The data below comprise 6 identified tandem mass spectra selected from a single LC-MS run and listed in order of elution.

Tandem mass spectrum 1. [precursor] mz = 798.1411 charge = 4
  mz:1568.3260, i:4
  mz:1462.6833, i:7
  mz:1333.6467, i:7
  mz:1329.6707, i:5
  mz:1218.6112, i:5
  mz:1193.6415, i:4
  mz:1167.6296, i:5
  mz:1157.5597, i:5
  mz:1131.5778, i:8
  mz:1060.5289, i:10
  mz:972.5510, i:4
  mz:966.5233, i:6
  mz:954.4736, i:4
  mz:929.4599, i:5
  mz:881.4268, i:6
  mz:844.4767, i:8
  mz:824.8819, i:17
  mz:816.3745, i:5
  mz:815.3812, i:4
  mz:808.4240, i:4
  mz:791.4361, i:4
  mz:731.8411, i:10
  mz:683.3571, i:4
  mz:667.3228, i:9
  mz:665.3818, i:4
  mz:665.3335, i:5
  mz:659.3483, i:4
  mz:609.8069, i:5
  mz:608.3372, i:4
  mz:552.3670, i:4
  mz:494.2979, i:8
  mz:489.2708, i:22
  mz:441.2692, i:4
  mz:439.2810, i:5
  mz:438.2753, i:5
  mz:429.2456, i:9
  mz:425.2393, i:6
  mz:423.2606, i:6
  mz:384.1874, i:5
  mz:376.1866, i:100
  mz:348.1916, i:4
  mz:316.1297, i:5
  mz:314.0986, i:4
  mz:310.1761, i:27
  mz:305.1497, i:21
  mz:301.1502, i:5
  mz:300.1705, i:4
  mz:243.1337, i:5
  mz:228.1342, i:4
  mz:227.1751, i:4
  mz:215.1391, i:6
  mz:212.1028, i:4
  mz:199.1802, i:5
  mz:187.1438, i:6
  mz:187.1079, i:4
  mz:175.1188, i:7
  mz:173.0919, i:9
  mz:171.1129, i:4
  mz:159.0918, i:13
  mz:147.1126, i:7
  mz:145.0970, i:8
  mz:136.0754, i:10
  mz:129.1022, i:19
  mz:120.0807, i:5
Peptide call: TAQTILEKEAEDVIWEDSASENQEGLRK
Est. probability: 90%
Modifications: none; Molecular formula: C135H217N37O52; Intensity explained: 32%; From protein: Ribonuclease H2 subunit A (RNASEH2A, O75792); Residues the ladder does not order: T1-A2, T4-D12, S20-E21, N22-R27
Annotation:
147.1126 → y(1)
844.4767 → y(7)
1060.5289 → y(9)
1131.5778 → y(10)
1218.6112 → y(11)
609.8069 → y(11)++
1333.6467 → y(12)
667.3228 → y(12)++
1462.6833 → y(13)
731.8411 → y(13)++
824.8819 → y(14)++
881.4268 → y(15)++
173.0919 → b(2)
301.1502 → b(3)
1329.6707 → b(12)
665.3335 → b(12)++
129.1022 → y(1)-H2O
816.3745 → y(14)-NH3++
384.1874 → b(4)-H2O
145.0970 → a(2)
159.0918 → imm W

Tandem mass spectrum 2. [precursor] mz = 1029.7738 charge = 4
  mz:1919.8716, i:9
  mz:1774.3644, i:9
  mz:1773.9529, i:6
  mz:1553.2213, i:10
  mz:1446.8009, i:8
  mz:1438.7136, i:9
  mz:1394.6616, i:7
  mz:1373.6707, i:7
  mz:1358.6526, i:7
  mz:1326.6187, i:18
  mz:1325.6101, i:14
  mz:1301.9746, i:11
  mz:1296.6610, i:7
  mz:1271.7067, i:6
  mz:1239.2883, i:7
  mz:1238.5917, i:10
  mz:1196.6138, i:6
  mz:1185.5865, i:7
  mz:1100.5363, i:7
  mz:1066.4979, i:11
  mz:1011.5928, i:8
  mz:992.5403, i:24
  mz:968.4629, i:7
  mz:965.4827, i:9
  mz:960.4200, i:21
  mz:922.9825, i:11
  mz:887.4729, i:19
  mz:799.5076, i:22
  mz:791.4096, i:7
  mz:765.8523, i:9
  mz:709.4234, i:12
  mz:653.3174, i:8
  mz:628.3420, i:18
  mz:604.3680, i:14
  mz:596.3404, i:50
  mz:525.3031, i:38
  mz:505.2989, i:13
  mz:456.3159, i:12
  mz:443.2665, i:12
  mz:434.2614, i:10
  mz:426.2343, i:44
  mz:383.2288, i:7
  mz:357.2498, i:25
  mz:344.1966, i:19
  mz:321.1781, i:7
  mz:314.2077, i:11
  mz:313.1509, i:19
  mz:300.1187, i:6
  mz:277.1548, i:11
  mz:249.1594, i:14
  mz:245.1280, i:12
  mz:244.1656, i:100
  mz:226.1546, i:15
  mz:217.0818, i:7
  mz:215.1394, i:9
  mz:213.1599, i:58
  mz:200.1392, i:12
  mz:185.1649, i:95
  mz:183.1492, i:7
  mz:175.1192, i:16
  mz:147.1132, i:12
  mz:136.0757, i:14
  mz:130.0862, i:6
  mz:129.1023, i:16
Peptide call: VLTSEDEYNLLSDRHFPDPLASSEKENTQPFVVLPK picked at isotope +1
Est. probability: 90%
Modifications: none; Molecular formula: C184H284N46O61; Intensity explained: 51%; From protein: Protein Niban 1 (NIBAN1, Q9BZQ8); Residues the ladder does not order: V1-L2, S4-D18, P19-L20, A21-E24, E26-Q29, P30-V32
Annotation:
147.1132 → y(1)
244.1656 → y(2)
357.2498 → y(3)
456.3159 → y(4)
799.5076 → y(7)
1271.7067 → y(11)
1773.9529 → y(16)
887.4729 → y(16)++
992.5403 → y(18)++
213.1599 → b(2)
314.2077 → b(3)
1066.4979 → b(18)++
1358.6526 → b(24)++
129.1023 → y(1)-H2O
130.0862 → y(1)-NH3
226.1546 → y(2)-H2O
1011.5928 → y(9)-NH3
383.2288 → b(4)-H2O
185.1649 → a(2)
215.1394 → internal LT
217.0818 → internal SE
245.1280 → internal FP
344.1966 → internal PFV
443.2665 → internal PFVV
136.0757 → imm Y

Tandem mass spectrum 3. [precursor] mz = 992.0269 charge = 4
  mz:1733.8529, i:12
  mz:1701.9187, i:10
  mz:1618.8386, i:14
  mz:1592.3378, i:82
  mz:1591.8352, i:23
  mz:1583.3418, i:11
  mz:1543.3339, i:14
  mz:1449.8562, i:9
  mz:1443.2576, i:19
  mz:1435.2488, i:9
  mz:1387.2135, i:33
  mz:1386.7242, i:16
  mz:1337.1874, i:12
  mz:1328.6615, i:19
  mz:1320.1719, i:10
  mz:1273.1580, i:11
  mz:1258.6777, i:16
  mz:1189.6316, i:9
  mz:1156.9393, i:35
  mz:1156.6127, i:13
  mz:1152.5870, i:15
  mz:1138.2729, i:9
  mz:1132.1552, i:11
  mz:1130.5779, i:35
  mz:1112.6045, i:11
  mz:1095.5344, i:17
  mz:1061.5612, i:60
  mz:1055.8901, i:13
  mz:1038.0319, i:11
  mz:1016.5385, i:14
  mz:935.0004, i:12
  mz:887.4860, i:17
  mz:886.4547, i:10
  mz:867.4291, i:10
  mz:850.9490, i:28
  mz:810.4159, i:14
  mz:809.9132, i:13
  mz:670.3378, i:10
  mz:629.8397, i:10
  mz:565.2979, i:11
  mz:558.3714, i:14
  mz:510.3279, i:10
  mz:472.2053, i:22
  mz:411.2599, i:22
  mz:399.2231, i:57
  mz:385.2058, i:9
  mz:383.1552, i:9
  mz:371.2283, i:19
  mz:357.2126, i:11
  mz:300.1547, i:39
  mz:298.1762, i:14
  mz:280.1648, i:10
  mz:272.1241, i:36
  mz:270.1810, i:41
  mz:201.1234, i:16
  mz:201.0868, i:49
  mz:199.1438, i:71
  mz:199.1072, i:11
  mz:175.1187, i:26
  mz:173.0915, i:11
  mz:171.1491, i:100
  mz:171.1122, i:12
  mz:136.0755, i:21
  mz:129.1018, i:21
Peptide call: VVAEVGDIPTVLVQNKIDLLDDSC(cam)IKNEEAEALAKR
Est. probability: 99%
Modifications: carbamidomethylation on C24; Molecular formula: C171H290N46O59S; Intensity explained: 81%; From protein: Ras-related protein Rab-23 (RAB23, Q9ULC3); Residues the ladder does not order: G6-D7, T10-V11, N15-I17, L19-D21, S23-I25, E29-E31, A32-K35
Annotation:
175.1187 → y(1)
558.3714 → y(5)
887.4860 → y(8)
1016.5385 → y(9)
1130.5779 → y(10)
1258.6777 → y(11)
629.8397 → y(11)++
1618.8386 → y(14)
809.9132 → y(14)++
1733.8529 → y(15)
867.4291 → y(15)++
1038.0319 → y(18)++
1095.5344 → y(19)++
1273.1580 → y(22)++
1337.1874 → y(23)++
1386.7242 → y(24)++
1443.2576 → y(25)++
1543.3339 → y(27)++
1591.8352 → y(28)++
1061.5612 → y(28)+++
1156.6127 → y(31)+++
1189.6316 → y(32)+++
199.1438 → b(2)
270.1810 → b(3)
399.2231 → b(4)
670.3378 → b(7)
1328.6615 → y(23)-NH3++
1583.3418 → y(28)-NH3++
171.1491 → a(2)
371.2283 → a(4)
171.1122 → internal VA
173.0915 → internal AE-CO
199.1072 → internal PT
201.0868 → internal AE
201.1234 → internal TV
272.1241 → internal VGD
280.1648 → internal PTV-H2O
298.1762 → internal PTV
300.1547 → internal VAE
357.2126 → internal KID
385.2058 → internal VGDI
411.2599 → internal IPTV
510.3279 → internal PTVLV
810.4159 → y(14)++ 13C
1156.9393 → y(31)+++ 13C
1592.3378 → y(28)++ 13C

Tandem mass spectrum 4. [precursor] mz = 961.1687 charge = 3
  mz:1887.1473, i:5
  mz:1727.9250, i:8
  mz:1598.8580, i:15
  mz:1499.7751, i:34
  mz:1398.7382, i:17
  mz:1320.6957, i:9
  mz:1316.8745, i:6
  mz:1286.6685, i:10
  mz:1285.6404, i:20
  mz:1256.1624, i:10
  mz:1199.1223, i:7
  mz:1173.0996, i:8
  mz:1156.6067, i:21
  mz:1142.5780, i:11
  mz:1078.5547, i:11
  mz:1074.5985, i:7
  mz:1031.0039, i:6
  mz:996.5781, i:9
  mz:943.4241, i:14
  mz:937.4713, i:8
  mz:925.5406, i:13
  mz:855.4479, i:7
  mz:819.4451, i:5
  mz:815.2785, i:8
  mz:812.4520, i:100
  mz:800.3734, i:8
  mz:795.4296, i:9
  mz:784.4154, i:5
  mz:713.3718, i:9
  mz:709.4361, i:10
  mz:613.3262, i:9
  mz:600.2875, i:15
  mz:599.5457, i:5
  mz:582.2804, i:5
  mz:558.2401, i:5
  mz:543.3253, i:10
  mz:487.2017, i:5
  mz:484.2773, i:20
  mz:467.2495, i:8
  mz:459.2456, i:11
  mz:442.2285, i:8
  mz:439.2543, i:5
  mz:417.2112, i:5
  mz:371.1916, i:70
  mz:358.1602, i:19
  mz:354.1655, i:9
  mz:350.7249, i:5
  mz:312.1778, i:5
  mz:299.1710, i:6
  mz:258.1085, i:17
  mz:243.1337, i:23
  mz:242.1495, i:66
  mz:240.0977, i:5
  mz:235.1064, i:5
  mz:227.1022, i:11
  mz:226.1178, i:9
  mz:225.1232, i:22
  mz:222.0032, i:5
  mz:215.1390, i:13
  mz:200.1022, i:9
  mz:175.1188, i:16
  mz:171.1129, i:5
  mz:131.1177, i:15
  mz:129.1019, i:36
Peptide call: IQEIIEDLEAQVTLEC(cam)AIPQKFHR picked at isotope +1
Est. probability: 90%
Modifications: carbamidomethylation on C16; Molecular formula: C127H206N34O40S; Intensity explained: 68%; From protein: Vigilin (HDLBP, Q00341); Residues the ladder does not order: I1-Q2, E6-Q11, P19-K21
Annotation:
175.1188 → y(1)
312.1778 → y(2)
459.2456 → y(3)
812.4520 → y(6)
925.5406 → y(7)
996.5781 → y(8)
1156.6067 → y(9)
1285.6404 → y(10)
1398.7382 → y(11)
1499.7751 → y(12)
1598.8580 → y(13)
1142.5780 → y(19)++
1199.1223 → y(20)++
242.1495 → b(2)
371.1916 → b(3)
484.2773 → b(4)
442.2285 → y(3)-NH3
795.4296 → y(6)-NH3
855.4479 → y(14)-NH3++
225.1232 → b(2)-NH3
354.1655 → b(3)-NH3
467.2495 → b(4)-NH3
937.4713 → b(8)-NH3
200.1022 → internal AQ
215.1390 → internal TL
226.1178 → internal PQ
240.0977 → internal QE-H2O
243.1337 → internal EI
258.1085 → internal QE
299.1710 → internal AQV
358.1602 → internal IED
487.2017 → internal EDLE

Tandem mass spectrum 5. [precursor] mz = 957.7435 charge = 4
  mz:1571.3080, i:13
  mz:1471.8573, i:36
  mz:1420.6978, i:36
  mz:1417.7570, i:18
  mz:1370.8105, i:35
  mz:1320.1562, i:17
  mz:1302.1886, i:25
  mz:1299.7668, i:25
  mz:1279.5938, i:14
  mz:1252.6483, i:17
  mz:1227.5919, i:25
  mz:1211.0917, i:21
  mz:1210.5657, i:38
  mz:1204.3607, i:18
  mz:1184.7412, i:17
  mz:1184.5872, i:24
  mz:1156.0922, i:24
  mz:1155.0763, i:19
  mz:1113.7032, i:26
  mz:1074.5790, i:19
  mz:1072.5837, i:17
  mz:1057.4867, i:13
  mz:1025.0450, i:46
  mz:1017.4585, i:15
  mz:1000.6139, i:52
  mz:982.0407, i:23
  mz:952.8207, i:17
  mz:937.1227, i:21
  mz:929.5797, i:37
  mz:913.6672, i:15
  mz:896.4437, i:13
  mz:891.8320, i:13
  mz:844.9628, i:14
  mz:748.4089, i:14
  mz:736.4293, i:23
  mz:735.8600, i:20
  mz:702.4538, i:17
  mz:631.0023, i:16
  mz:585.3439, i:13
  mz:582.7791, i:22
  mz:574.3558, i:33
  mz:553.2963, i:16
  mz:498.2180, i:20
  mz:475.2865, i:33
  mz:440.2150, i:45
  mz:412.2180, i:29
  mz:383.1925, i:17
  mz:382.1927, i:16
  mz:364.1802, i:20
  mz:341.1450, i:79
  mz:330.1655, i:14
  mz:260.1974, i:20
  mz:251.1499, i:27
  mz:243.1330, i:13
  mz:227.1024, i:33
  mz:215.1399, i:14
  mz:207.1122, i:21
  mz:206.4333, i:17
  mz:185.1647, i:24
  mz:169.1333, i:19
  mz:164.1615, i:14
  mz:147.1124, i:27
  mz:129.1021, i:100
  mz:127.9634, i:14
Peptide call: (carb)-KKEPVGDDESVPENVLSFDDLTADALANLKVSQIK
Est. probability: 90%
Modifications: carbamylation on the N-terminus; Molecular formula: C166H271N43O60; Intensity explained: 53%; From protein: Serine--tRNA ligase, cytoplasmic (SARS1, P49591); Residues the ladder does not order: K1-V11, E13-L16, S17-L21, N28-L29, S32-Q33
Annotation:
147.1124 → y(1)
260.1974 → y(2)
475.2865 → y(4)
574.3558 → y(5)
702.4538 → y(6)
929.5797 → y(8)
1000.6139 → y(9)
1113.7032 → y(10)
1184.7412 → y(11)
1299.7668 → y(12)
1370.8105 → y(13)
1471.8573 → y(14)
736.4293 → y(14)++
1025.0450 → y(19)++
1252.6483 → y(23)++
1227.5919 → b(11)
129.1021 → y(1)-H2O
1072.5837 → y(20)-H2O++
412.2180 → b(3)-NH3
1210.5657 → b(11)-NH3
330.1655 → internal DLT
341.1450 → internal PEN
383.1925 → internal EPVG
440.2150 → internal VPEN
553.2963 → internal PENVL

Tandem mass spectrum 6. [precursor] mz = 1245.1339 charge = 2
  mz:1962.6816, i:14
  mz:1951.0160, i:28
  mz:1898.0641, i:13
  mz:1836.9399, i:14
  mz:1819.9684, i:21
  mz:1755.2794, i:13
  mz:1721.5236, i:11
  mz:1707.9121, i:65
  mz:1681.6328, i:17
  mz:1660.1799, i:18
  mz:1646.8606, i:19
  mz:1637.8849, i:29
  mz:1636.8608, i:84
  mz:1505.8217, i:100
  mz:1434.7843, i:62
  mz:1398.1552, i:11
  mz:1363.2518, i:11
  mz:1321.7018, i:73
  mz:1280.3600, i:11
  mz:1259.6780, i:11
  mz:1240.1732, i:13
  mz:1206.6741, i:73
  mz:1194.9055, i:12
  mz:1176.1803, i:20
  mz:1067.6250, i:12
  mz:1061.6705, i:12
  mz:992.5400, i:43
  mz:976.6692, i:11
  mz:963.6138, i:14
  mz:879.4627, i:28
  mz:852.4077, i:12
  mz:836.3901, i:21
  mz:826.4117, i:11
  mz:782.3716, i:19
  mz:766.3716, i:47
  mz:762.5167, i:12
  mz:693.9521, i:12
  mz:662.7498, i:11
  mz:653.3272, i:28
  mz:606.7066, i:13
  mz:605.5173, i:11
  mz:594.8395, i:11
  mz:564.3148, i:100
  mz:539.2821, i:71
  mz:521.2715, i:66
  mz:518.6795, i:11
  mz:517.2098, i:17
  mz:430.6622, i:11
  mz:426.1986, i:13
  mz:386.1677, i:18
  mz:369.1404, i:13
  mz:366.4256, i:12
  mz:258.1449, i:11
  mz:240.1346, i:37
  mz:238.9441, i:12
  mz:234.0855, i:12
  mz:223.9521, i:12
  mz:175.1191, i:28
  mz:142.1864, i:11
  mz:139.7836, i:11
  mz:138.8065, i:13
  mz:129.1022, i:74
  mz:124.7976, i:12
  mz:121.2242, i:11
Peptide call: (pyro)-QVEKANEAMAIDTLLISDELFR
Est. probability: 99%
Modifications: cyclisation to pyroglutamate on the N-terminus; Molecular formula: C109H177N27O37S; Intensity explained: 59%; From protein: Protein pelota homolog (PELO, Q9BRX2); Residues the ladder does not order: Q1-A5, T13-L14, S17-D18, E19-F21
Annotation:
175.1191 → y(1)
564.3148 → y(4)
766.3716 → y(6)
879.4627 → y(7)
992.5400 → y(8)
1206.6741 → y(10)
1321.7018 → y(11)
1434.7843 → y(12)
1505.8217 → y(13)
1636.8608 → y(14)
1707.9121 → y(15)
1836.9399 → y(16)
539.2821 → b(5)
653.3272 → b(6)
782.3716 → b(7)
521.2715 → b(5)-H2O
240.1346 → internal EK-H2O
258.1449 → internal EK
386.1677 → internal ANEA

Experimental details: Material from Homo sapiens was analysed. Sample details: clinical group: histologically normal; time: fetal; material: ovary; extract: basic reversed-phase peptide fractionation; method: basic reversed-phase fractionation, LTQ Orbitrap Elite; fraction: 17. The digest was prepared with trypsin. Fragmentation | HCD.